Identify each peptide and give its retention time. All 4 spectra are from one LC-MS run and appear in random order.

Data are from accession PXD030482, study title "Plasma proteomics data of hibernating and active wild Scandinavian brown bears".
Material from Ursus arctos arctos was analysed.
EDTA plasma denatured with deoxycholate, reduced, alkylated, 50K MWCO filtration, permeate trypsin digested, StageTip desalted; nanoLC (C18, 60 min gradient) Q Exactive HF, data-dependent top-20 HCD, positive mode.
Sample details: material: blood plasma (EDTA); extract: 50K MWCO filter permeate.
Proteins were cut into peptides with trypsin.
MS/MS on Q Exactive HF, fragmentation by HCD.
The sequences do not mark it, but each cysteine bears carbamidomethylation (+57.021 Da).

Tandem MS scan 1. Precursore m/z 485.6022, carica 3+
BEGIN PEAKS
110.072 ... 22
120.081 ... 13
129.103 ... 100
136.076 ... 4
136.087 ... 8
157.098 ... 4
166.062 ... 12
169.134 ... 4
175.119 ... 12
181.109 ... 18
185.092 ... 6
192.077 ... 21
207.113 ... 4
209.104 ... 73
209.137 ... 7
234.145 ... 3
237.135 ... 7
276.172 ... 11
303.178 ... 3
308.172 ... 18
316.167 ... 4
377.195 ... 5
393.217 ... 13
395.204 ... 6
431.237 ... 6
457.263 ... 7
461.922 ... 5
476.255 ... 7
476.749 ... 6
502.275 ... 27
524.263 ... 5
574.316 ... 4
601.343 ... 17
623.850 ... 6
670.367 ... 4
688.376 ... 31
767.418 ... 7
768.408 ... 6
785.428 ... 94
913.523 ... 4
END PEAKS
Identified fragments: H immonium 110.07, F immonium 120.08, int. PS-CO 157.10, y(1) 175.12, a(2) 181.11, int. PS 185.09, b(2) 209.10, int. HV 237.14, int. FK 276.17, y(2) 303.18, b(3) 308.17, b(4)-H2O 377.20, y(7)(2+) 393.22, b(4) 395.20, y(3) 431.24, y(8)(2+) 457.26, y(12)(3+) 461.92, y(4) 502.28, b(5)-H2O 524.26, y(10)(2+) 574.32, y(5) 601.34, y(11)(2+) 623.85, b(6) 670.37, y(6) 688.38, b(7) 767.42, y(7)-NH3 768.41, y(7) 785.43, y(8) 913.52
Hits:
- AHVSFKPSVAQQR: firm
Retention time: 18.3 min

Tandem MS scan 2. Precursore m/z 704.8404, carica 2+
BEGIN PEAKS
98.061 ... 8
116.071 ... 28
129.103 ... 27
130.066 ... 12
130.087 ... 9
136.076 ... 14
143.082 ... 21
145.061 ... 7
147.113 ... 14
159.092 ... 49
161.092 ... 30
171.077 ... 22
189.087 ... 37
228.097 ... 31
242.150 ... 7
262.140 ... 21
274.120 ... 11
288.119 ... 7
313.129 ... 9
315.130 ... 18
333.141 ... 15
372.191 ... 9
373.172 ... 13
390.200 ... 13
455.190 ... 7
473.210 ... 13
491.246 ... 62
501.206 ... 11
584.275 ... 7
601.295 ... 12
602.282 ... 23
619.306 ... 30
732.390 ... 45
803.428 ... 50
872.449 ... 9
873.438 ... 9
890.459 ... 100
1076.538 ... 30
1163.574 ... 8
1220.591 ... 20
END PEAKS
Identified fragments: y(1)-H2O 129.10, y(1)-NH3 130.09, int. GS 145.06, y(1) 147.11, W immonium 159.09, a(2) 161.09, b(2)-H2O 171.08, b(2) 189.09, b(3)-H2O 228.10, int. LQ 242.15, y(2) 262.14, int. SW 274.12, b(4)-H2O 315.13, b(4) 333.14, y(3)-H2O 372.19, y(3)-NH3 373.17, y(3) 390.20, y(4) 491.25, b(5)-H2O 501.21, y(5)-H2O 601.30, y(5)-NH3 602.28, y(5) 619.31, y(6) 732.39, y(7) 803.43, y(8)-H2O 872.45, y(8)-NH3 873.44, y(8) 890.46, y(9) 1076.54, y(10) 1163.57, y(11) 1220.59
Hits:
- STGSWSALQTQDK: firm
Retention time: 23.8 min

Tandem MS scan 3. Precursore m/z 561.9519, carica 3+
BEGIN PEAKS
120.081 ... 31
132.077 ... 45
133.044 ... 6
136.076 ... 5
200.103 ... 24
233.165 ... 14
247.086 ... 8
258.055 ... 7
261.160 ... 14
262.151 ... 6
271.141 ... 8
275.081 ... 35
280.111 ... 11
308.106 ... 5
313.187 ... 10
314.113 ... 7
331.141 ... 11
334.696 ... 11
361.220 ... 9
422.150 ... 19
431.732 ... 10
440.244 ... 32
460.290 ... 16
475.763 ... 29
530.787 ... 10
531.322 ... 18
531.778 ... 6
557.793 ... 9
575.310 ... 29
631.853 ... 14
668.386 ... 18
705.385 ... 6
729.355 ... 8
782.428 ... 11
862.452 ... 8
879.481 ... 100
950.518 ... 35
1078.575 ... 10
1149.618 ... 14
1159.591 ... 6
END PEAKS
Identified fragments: F immonium 120.08, C(cam) immonium 133.04, int. AQ 200.10, int. FL-CO 233.17, a(2) 247.09, b(2)-NH3 258.06, int. FL 261.16, y(2) 262.15, int. AQA 271.14, b(2) 275.08, int. CF-CO 280.11, int. CF 308.11, int. LAQ 313.19, y(6)(2+) 334.70, y(3) 361.22, b(3) 422.15, y(8)-NH3(2+) 431.73, y(8)(2+) 440.24, y(4) 460.29, y(9)(2+) 475.76, y(10)-H2O(2+) 530.79, y(5) 531.32, y(11)(2+) 575.31, y(12)(2+) 631.85, y(6) 668.39, y(13)(2+) 705.39, y(7) 782.43, y(8)-NH3 862.45, y(8) 879.48, y(9) 950.52, y(10) 1078.58, y(11) 1149.62
Hits:
- NCFLAQAPNHAVVSR: firm
Retention time: 22.8 min

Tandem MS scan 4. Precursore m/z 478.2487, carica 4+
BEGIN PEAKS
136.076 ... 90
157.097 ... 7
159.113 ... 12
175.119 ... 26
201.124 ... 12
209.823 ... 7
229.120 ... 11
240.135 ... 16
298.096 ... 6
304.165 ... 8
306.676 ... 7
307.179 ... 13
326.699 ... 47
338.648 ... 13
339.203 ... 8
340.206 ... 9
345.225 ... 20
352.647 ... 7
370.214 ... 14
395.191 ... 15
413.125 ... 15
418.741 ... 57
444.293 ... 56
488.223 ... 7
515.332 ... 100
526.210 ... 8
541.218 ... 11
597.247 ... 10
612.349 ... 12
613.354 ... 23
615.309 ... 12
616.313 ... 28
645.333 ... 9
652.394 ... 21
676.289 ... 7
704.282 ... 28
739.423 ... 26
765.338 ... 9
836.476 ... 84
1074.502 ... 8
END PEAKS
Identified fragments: Y immonium 136.08, y(1) 175.12, int. CH 298.10, y(6)(2+) 326.70, y(3) 345.23, b(5)(2+) 352.65, y(7)(2+) 370.21, int. DCH 413.13, y(8)(2+) 418.74, y(4) 444.29, b(8)(2+) 488.22, y(5) 515.33, int. DCHL 526.21, int. KDCH 541.22, y(6) 652.39, a(5) 676.29, b(5) 704.28, y(7) 739.42, y(8) 836.48, b(9) 1074.50
Hits:
- YKDCHLASVPSHAVVAR: firm
Retention time: 19.3 min